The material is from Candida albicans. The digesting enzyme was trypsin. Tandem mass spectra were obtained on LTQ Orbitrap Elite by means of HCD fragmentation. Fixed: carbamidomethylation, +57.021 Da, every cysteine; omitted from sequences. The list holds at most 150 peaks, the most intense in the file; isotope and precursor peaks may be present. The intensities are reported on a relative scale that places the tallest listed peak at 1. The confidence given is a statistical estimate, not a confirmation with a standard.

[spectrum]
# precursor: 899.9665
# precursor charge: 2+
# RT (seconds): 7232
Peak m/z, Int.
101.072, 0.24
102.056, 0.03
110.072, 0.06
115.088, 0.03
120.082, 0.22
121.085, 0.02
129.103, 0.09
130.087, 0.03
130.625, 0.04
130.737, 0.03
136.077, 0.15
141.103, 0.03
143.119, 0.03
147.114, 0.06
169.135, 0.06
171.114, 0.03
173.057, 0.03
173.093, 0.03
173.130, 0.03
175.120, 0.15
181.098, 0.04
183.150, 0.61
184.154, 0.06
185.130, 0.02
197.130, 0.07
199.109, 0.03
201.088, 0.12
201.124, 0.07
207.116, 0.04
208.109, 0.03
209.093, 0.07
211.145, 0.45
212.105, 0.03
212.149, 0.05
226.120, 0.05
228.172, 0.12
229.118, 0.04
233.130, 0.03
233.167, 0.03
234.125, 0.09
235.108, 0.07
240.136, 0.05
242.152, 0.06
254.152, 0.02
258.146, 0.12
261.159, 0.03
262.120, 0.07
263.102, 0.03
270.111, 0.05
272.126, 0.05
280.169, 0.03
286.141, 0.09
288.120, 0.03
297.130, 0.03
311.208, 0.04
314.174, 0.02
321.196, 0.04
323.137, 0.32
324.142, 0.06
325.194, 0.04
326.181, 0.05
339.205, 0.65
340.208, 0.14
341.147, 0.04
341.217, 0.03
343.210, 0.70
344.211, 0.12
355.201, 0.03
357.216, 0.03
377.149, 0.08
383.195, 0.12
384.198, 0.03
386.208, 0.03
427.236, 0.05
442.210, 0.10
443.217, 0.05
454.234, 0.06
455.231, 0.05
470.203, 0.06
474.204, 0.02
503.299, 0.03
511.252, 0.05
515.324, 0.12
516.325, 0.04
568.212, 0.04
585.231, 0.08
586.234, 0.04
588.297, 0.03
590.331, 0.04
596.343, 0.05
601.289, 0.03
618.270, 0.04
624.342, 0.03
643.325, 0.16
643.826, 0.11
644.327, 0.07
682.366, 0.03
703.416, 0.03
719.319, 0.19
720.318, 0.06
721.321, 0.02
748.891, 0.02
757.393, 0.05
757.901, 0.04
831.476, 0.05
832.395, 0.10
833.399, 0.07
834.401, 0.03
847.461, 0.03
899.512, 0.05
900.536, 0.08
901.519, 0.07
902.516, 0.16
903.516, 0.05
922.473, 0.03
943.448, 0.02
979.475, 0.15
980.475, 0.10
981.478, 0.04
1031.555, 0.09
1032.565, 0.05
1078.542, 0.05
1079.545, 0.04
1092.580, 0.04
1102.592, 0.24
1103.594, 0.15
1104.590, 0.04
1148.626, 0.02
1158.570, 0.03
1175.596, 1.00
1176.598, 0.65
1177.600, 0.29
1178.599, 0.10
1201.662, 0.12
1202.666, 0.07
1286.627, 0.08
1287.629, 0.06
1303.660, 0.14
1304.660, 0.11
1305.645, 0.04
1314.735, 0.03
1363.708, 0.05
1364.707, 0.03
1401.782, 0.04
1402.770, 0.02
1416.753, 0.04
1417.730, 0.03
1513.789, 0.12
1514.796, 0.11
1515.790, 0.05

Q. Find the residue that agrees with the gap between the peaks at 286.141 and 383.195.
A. A difference of 97.054 is observed; it matches proline (P), residue mass 97.053.

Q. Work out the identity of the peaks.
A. 175.120 -> y1 +R, 343.210 -> y3 +PA, 618.270 -> y5 +CD, 719.319 -> y6 +T, 832.395 -> y7 +I, 979.475 -> y8 +F, 1078.542 -> y9 +V, 1175.596 -> y10 +P, 588.297 -> y10++, 1303.660 -> y11 +Q, 1416.753 -> y12 +I, 1513.789 -> y13 +P, 757.393 -> y13++, 173.057 -> b2 +DG, 286.141 -> b3 +I, 383.195 -> b4 +P, 624.342 -> b6 +IQ, 326.181 -> y3-NH3, 1158.570 -> y10-NH3, 1286.627 -> y11-NH3, 643.325 -> y11-H2O++, 748.891 -> y13-NH3++, 258.146 -> a3, 355.201 -> a4, 596.343 -> a6, 339.205 -> int PIQ, 101.072 -> immonium Q, 120.082 -> immonium F, 121.085 -> immonium F 13C, 340.208 -> int PIQ 13C, 344.211 -> y3 13C, 384.198 -> b4 13C, 643.826 -> y11-H2O++ 13C, 644.327 -> y11-H2O++ 13C2, 720.318 -> y6 13C, 721.321 -> y6 13C2, 757.901 -> y13++ 13C, 833.399 -> y7 13C, 834.401 -> y7 13C2, 980.475 -> y8 13C, 981.478 -> y8 13C2, 1079.545 -> y9 13C, 1176.598 -> y10 13C, 1177.600 -> y10 13C2, 1178.599 -> y10 13C3, 1287.629 -> y11-NH3 13C, 1304.660 -> y11 13C, 1514.796 -> y13 13C, 1515.790 -> y13 13C2

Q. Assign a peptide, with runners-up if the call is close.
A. DGIPIQPVFITCDPAR
P(correct): 0.99
Alternatives: none close

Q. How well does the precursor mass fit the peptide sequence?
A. +5.6 ppm, based on a calculated m/z of 899.9615.

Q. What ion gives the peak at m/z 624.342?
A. The ion b6 gives the peak at m/z 624.342; it corresponds to the first 6 residues (DGIPIQ), charge 1+.

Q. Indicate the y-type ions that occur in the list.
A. y1, y3, y5, y6, y7, y8, y9, y10, y11, y12 and y13.